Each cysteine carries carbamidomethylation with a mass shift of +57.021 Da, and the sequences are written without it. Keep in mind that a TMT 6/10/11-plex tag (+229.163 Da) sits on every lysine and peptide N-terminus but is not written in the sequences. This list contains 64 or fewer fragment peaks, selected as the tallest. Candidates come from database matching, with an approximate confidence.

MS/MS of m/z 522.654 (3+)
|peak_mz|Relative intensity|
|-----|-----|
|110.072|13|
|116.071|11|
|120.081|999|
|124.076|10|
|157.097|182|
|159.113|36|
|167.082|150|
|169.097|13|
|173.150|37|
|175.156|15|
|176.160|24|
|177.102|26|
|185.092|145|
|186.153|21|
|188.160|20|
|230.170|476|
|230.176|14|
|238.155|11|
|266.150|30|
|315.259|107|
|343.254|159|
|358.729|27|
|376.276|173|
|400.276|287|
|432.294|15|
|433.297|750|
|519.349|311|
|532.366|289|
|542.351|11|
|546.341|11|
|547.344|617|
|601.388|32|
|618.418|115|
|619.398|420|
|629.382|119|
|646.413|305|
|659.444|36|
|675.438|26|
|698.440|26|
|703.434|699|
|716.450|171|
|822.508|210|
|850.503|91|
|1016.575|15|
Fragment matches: 376.276 y1+ +K; 433.297 y2+ +G; 532.366 y3+ +V; 619.398 y4+ +S; 716.450 y5+ +P; 358.729 y5++; 343.254 b1+ +I; 400.276 b2+ +G; 547.344 b3+ +F; 646.413 b4+ +V; 703.434 b5+ +G; 850.503 b6+ +F; 601.388 y4-H2O+; 698.440 y5-H2O+; 1016.575 b8-H2O+; 315.259 a1+; 519.349 a3+; 618.418 a4+; 675.438 a5+; 822.508 a6+; 157.097 internal VG; 167.082 internal PS-H2O; 185.092 internal PS; 120.081 imm(F); 230.170 intact tag
Possible sequences:
  IGFVGFPSVGK, probability 99%
Formula: C70[13C]8H122N14[15N]2O17 | Theoretical neutral mass: 1564.9383 Da | Explained intensity: 93% | Backbone bonds with an ion: 10 of 10 | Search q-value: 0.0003 | Source protein: Developmentally-regulated GTP-binding protein 1 (DRG1, Q9Y295) | Location: 67-77 | Organism: Homo sapiens | Precursor neutral mass: 1564.940 Da | Stretches of unproven order: none

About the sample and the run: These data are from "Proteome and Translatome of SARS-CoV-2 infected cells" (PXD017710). Sample organism: Homo sapiens. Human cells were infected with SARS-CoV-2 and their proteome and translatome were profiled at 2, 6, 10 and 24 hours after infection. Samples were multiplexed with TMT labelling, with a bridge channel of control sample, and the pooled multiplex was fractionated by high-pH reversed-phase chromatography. Methanol/chloroform precipitation, urea lysis, LysC/trypsin digestion, C18 SepPak desalting, TMT labelling, pooling, high-pH reversed-phase fractionation (8 fractions); Q Exactive HF. Experimental condition: run type: fraction series; material: cells; fraction: 8. Proteolytic enzyme: trypsin. Instrument: Q Exactive HF, HCD.